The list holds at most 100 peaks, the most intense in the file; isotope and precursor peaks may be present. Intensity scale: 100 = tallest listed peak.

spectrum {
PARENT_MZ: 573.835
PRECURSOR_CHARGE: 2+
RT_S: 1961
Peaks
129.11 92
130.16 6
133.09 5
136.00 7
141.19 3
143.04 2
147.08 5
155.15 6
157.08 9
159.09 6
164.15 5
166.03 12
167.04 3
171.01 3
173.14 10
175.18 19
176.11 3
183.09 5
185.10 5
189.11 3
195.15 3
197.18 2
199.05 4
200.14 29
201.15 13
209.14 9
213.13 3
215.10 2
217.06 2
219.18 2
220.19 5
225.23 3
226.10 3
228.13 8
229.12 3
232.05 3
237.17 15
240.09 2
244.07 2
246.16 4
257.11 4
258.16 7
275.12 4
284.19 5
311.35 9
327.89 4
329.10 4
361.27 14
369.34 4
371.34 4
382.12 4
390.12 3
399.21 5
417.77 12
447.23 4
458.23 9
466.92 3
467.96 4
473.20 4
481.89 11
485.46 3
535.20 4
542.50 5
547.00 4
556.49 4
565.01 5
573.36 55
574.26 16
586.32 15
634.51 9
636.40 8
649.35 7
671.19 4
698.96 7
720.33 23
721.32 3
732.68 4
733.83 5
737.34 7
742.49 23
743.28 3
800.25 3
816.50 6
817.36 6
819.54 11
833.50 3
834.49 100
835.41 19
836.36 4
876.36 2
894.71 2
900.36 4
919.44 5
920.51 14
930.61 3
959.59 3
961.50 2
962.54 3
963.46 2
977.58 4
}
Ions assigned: a2 or y1-H2O = 157.08; y1 = 175.18; b2 = 185.10; y7^2 = 417.77; y8^2 = 481.89; y5 = 636.40; y6-NH3 = 720.33; y6-NH3 isotope = 721.32; y6 = 737.34; y7-H2O = 816.50; y7 = 834.49; y7 isotope = 835.41; y8 = 962.54
Peptide candidates:
#1 LAKPTSNLFR 98%
Chemical formula: C52H87N15O14
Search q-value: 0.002
Taxon: Mycolicibacterium smegmatis
Measured neutral mass: 1145.655 Da
Residues the ladder does not order: L1-A2, S6-F9

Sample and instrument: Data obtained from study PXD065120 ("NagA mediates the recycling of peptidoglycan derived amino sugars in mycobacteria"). The sample derives from Mycolicibacterium smegmatis. Sample conditions: material: whole cells; medium: Middlebrook 7H9; time: mid-exponential phase (OD600 0.8); genotype: wild type. Digest: trypsin. Tandem mass spectra were obtained on Orbitrap Fusion. Fragments were measured at unit resolution, so match them within 0.5 m/z.